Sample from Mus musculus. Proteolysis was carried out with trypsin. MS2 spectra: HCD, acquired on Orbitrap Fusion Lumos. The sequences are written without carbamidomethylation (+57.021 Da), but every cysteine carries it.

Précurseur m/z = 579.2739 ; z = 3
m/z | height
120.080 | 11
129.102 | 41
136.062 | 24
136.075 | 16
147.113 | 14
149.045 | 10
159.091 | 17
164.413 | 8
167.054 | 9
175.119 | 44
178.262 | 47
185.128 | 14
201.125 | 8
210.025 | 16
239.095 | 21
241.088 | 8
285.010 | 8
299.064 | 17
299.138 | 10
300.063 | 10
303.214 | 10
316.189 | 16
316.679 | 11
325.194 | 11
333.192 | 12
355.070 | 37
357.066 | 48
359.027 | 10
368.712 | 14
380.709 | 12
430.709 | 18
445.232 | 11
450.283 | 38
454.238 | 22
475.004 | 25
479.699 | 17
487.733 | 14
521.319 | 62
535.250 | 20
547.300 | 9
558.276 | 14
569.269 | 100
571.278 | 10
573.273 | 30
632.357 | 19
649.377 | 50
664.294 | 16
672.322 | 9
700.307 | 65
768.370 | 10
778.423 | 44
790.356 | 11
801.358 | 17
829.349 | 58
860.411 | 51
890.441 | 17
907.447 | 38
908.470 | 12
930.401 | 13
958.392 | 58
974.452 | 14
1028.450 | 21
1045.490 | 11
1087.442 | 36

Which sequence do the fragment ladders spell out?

With a charge of 3+, the precursor at m/z 579.2739 amounts to 1734.800 Da as a neutral molecule.

Reading the y ions from the C-terminus, with water plus a proton (19.018) as the start:
y1 175.119: +156.101 = R
y2 303.214: +128.095 = K
y3 450.283: +147.069 = F
y4 521.319: +71.036 = A
y5 649.377: +128.058 = Q
y6 778.423: +129.046 = E
Final y -> MH+: 957.38 = an unread stretch

The b ions, taken from the N-terminus, build up from a proton (1.007):
b 325.194: +324.187 = an unread stretch
b 454.238: +129.044 = E
b 569.269: +115.031 = D
b 700.307: +131.038 = M
b 829.349: +129.042 = E
b 958.392: +129.043 = E
b 1087.442: +129.050 = E

Combined: (324.187 Da)EDMEEEQAFKR. These steps give only the mass of each gap.

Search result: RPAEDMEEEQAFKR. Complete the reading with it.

RPA accounts for the 324.187 gap (calc. 324.191).
The peptide's calculated mass is 1734.800 Da.

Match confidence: confident
What each peak is:
ion	m/z
y1+	175.119
y2+	303.214
y3+	450.283
y4+	521.319
y5+	649.377
y6+	778.423
y13++	790.356
b3+	325.194
b4+	454.238
b5+	569.269
b6+	700.307
b7+	829.349
b8+	958.392
b8++	479.699
b9+	1087.442
y5-NH3+	632.357
y5-NH3++	316.679
y6-H2O++	380.709
y7-NH3+	890.441
y7-H2O++	445.232
a7+	801.358
a8+	930.401
parent-H2O+++	573.273
imm. F	120.080